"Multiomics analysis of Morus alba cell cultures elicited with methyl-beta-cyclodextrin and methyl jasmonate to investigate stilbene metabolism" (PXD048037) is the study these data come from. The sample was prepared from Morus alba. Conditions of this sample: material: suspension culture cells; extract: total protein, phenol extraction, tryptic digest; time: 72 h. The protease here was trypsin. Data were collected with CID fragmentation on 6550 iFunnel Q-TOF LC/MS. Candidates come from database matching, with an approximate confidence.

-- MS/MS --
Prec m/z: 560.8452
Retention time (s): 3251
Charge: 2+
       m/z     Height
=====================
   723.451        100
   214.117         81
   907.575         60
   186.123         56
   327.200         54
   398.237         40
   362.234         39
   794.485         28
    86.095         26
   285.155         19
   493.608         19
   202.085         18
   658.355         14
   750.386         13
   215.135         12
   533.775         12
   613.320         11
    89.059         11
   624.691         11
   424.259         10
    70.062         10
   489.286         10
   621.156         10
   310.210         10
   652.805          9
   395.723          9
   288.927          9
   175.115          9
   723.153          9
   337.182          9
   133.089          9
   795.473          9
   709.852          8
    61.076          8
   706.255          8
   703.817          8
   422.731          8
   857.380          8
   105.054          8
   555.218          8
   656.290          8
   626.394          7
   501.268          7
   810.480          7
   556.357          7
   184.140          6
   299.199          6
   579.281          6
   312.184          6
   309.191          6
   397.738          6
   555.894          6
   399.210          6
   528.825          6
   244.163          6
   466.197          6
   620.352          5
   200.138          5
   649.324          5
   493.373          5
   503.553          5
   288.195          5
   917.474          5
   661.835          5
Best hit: NVLAPAAPLVR
Reliability: 0.90
Modified residues: none
Calculated mass: 1119.6764 Da
Precursor mass error: -0.5 ppm
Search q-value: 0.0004
Protein: Sulfite reductase [ferredoxin], chloroplastic (L484_015306, W9RR24)
Residues: 201-211
Precursor neutral mass: 1119.676 Da
Explained peaks: 70.062 = immonium P, 86.095 = immonium L/I, 175.115 = y1, 186.123 = a2, 214.117 = b2, 309.191 = b3-H2O, 310.210 = internal PLV, 327.200 = b3, 337.182 = internal PAAP, 362.234 = y7^2, 397.738 = y8^2, 398.237 = b4, 626.394 = y6, 723.451 = y7, 794.485 = y8, 907.575 = y9